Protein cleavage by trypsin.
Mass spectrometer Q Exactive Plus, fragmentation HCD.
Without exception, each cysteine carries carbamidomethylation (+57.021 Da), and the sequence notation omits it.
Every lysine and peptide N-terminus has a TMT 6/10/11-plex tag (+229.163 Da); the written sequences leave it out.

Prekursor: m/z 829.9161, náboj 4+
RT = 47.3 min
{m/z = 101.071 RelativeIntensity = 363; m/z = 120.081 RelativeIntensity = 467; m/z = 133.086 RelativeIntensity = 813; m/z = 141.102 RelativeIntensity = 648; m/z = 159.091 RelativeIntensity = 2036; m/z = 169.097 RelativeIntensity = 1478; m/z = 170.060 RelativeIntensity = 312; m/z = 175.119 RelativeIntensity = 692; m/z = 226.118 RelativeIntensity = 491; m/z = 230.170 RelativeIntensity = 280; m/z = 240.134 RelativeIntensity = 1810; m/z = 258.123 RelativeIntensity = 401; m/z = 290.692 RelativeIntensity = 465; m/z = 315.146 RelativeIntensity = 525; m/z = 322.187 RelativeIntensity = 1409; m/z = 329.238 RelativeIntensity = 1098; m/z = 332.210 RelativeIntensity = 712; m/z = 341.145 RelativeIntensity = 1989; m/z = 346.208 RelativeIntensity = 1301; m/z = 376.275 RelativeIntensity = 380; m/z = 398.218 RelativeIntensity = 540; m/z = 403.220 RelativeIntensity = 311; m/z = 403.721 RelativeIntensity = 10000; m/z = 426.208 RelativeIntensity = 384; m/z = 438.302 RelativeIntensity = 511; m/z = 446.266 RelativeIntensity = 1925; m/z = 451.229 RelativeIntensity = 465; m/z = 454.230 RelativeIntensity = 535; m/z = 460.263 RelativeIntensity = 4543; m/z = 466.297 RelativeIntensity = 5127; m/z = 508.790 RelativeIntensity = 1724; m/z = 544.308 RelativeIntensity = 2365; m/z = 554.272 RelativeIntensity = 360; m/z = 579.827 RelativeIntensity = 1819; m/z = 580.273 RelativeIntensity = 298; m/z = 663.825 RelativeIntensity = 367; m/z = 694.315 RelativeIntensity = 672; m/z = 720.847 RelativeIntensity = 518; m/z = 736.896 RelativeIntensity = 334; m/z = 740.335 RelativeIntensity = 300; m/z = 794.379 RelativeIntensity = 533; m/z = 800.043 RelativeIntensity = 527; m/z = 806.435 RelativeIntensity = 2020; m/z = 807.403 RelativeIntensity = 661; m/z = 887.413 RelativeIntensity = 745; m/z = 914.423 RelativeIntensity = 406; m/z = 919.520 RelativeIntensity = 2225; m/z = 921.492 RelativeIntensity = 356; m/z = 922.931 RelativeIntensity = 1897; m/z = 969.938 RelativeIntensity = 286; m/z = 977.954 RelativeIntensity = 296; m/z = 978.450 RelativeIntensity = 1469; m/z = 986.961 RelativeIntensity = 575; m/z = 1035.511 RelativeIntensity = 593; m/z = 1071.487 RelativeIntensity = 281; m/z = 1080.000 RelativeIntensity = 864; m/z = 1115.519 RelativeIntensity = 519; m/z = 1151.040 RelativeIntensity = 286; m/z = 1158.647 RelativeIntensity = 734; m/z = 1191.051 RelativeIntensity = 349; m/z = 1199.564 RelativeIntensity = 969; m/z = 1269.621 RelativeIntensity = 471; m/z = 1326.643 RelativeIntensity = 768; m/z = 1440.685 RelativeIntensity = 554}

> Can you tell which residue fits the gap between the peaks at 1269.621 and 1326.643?
The distance between the peaks is 57.022, which fits the residue mass of glycine (G), 57.021.

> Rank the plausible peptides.
VHPQDLPAAWQADAFNGPHDILNEEFR (prob. 99%)

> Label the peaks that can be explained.
ion	m/z
y1	175.119
y2	322.187
y3	451.229
y3(2+)	226.118
y4	580.273
y5	694.315
y6	807.403
y8	1035.511
y10	1269.621
y11	1326.643
y11(2+)	663.825
y12	1440.685
y12(2+)	720.847
y13(2+)	794.379
y15(2+)	887.413
y16(2+)	922.931
y17(2+)	986.961
y18(2+)	1080.000
y19(2+)	1115.519
y20(2+)	1151.040
y21(2+)	1199.564
y21(3+)	800.043
b1	329.238
b2	466.297
b4(2+)	346.208
b5	806.435
b5(2+)	403.721
b6	919.520
b6(2+)	460.263
b7(2+)	508.790
b8(2+)	544.308
b9	1158.647
b9(2+)	579.827
b11(2+)	736.896
y16-NH3(2+)	914.423
y17-H2O(2+)	977.954
y17-NH3(2+)	978.450
y18-NH3(2+)	1071.487
y21-NH3(2+)	1191.051
a2	438.302
internal PA-CO	141.102
internal PA	169.097
internal PAA	240.134
internal AW	258.123
internal WQ	315.146
internal PQD	341.145
internal PQDL	454.230
internal PAAWQ	554.272
imm(Q)	101.071
imm(F)	120.081
imm(W)	159.091
tag ion	230.170

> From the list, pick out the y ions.
y1, y2, y3, y4, y5, y6, y8, y10, y11, y12, y13, y15, y16, y17, y18, y19, y20 and y21.

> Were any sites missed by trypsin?
No missed sites.